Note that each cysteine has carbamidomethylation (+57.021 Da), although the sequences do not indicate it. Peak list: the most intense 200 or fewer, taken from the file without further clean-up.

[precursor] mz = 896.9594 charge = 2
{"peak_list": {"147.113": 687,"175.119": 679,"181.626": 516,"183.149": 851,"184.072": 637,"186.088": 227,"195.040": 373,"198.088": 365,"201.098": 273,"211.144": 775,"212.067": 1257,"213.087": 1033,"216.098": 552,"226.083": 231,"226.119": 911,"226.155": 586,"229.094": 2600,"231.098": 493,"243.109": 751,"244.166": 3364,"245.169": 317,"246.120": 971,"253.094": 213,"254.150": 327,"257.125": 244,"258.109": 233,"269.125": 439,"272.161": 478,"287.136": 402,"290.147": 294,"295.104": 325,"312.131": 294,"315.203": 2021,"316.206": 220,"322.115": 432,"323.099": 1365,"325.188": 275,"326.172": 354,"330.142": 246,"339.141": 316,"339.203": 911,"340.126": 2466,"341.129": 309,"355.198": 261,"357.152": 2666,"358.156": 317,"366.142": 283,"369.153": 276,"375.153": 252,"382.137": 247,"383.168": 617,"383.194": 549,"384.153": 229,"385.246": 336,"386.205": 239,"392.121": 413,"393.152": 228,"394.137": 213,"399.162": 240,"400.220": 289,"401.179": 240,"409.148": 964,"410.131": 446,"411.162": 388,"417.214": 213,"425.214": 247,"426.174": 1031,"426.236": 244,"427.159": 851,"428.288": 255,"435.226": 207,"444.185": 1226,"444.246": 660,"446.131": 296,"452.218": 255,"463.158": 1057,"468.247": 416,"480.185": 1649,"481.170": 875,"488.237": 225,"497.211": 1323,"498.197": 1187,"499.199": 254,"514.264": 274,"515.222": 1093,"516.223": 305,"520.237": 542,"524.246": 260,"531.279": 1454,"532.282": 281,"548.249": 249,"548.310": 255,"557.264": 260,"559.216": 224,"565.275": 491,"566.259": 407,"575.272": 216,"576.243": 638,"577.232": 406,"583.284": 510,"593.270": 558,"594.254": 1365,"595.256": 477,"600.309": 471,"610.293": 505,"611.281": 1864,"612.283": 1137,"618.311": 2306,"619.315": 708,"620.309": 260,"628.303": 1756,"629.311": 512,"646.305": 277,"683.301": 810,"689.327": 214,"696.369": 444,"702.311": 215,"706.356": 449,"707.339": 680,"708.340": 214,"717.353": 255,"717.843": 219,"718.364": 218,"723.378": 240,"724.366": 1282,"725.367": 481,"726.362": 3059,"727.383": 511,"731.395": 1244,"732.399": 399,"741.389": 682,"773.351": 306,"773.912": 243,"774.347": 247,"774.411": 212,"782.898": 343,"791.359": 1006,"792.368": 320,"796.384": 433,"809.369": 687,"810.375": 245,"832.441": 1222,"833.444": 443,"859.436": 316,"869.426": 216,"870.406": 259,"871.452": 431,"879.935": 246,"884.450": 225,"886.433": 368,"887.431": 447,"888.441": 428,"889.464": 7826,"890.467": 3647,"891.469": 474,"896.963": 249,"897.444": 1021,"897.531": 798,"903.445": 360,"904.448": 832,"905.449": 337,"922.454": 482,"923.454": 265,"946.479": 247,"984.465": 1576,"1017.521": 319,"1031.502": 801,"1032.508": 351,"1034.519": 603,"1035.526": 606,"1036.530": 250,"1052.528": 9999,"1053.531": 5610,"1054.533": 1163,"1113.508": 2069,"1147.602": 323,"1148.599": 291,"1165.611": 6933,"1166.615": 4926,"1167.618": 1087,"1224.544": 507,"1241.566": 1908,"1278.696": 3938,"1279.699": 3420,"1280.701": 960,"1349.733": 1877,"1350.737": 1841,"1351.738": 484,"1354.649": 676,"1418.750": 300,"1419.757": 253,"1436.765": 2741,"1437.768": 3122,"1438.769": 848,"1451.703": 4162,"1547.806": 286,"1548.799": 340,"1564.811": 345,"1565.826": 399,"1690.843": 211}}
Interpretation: NNQSALLYGTLSSEAPK (high)
Calculated mass: 1791.9003 Da
Error: +2.2 ppm
Bond coverage: 15 of 16
Protein: Complex I intermediate-associated protein 30, mitochondrial (Ndufaf1, G3H103)
Location: 158-174
Taxon: Cricetulus griseus
Order not fixed by the main ion series: none
What each peak is: 1052.528 y10; 889.464 y9; 1165.611 y11; 1053.531 y10 13C; 1166.615 y11 13C; 1278.696 y12; 890.467 y9 13C; 1279.699 y12 13C; 244.166 y2; 1437.768 y14 13C; 1436.765 y14; 357.152 b3; 229.094 b2; 340.126 b3-NH3; 618.311 y6; 315.203 y3; 1349.733 y13; 611.281 b6-NH3; 1350.737 y13 13C; 628.303 b6; 531.279 y5; 497.211 b5-H2O; 724.366 b7-NH3; 212.067 b2-NH3; 731.395 y7; 444.185 b4; 832.441 y8; 498.197 b5-NH3; 1054.533 y10 13C2; 612.283 b6-NH3 13C; 515.222 b5; 1167.618 y11 13C2; 426.174 b4-H2O; 1280.701 y12 13C2; 427.159 b4-NH3; 1438.769 y14 13C2; 904.448 b8; 243.109 NQ internal; 619.315 y6 13C; 147.113 y1; 741.389 b7; 444.246 y4; 1035.526 y10-H2O 13C; 1034.519 y10-H2O; 226.155 y2-H2O; 216.098 QS internal; 629.311 b6 13C; 610.293 b6-H2O; 1351.738 y13 13C2; 725.367 b7-NH3 13C; 272.161 SAL internal; 891.469 y9 13C2; 600.309 a6; 887.431 b8-NH3; 833.444 y8 13C; 269.125 QSA-H2O internal; 871.452 y9-H2O; 888.441 b8-NH3 13C; 287.136 QSA internal; 732.399 y7 13C; 1565.826 y15 13C; 198.088 QS-H2O internal; 1564.811 y15; 1548.799 y15-NH3 13C; 905.449 b8 13C; 385.246 SALL internal; 254.150 SAL-H2O internal; 1147.602 y11-H2O; 245.169 y2 13C; 358.156 b3 13C; 339.141 b3-H2O; 341.129 b3-NH3 13C; 516.223 b5 13C; 1418.750 y14-H2O; 312.131 NQS-H2O internal; 1148.599 y11-H2O 13C; 400.220 QSAL internal; 1547.806 y15-NH3; 532.282 y5 13C; 201.098 a2; 499.199 b5-NH3 13C; 1419.757 y14-H2O 13C; 375.153 SSEA internal; 1036.530 y10-H2O 13C2; 896.963 parent^2; 330.142 NQS internal; 426.236 y4-H2O; 773.912 y15-H2O^2; 401.179 NQSA internal; 723.378 b7-H2O; 316.206 y3 13C; 774.411 y15-H2O^2 13C; 435.226 LYGT internal

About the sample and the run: The sample originates from Cricetulus griseus. Protease: trypsin. Instrument and fragmentation method: Orbitrap Eclipse, HCD.